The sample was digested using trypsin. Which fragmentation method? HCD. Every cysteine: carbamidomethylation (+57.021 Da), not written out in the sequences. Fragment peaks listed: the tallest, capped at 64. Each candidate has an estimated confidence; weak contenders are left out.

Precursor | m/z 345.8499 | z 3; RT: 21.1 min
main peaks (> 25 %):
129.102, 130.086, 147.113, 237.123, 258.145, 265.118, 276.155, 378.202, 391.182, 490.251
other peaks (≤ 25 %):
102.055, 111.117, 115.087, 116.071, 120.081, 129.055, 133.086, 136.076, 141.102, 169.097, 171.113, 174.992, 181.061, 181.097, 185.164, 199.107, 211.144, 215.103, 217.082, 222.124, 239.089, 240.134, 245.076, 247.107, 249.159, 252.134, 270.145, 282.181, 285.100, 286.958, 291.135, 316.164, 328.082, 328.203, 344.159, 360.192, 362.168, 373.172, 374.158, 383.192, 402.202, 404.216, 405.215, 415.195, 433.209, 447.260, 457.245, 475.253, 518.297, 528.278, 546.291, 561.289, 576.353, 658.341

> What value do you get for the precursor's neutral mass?
Result 1034.528 Da; calc: (m/z − 1.00728) × 3.

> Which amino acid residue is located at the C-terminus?
K = lysine.

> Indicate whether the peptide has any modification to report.
None to report.

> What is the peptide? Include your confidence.
TYLPAVDEK (99%)

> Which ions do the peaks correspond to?
- immonium E, 102.055
- y1-H2O, 129.102
- y1-NH3, 130.086
- immonium Y, 136.076
- internal PA-CO, 141.102
- y1, 147.113
- internal PA, 169.097
- internal AV, 171.113
- internal LP, 211.144
- internal VD, 215.103
- internal DE-CO, 217.082
- a2, 237.123
- internal DE, 245.076
- b2-H2O, 247.107
- y2-H2O, 258.145
- b2, 265.118
- y2, 276.155
- internal LPA, 282.181
- b3-H2O, 360.192
- y3-H2O, 373.172
- y3-NH3, 374.158
- b3, 378.202
- internal PAVD, 383.192
- y3, 391.182
- a4, 447.260
- b4-H2O, 457.245
- b4, 475.253
- y4, 490.251
- a5, 518.297
- b5-H2O, 528.278
- b5, 546.291
- y5, 561.289
- y6, 658.341

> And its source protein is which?
Apolipoprotein C-II (APOC2, P02655), residues 62 to 70.

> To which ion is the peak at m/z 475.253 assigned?
The ion observed at m/z 475.253 is b4. It represents the first 4 residues (TYLP), charge 1+.

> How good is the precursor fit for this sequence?
From the calculated m/z, 345.8501, an error of -0.5 ppm follows.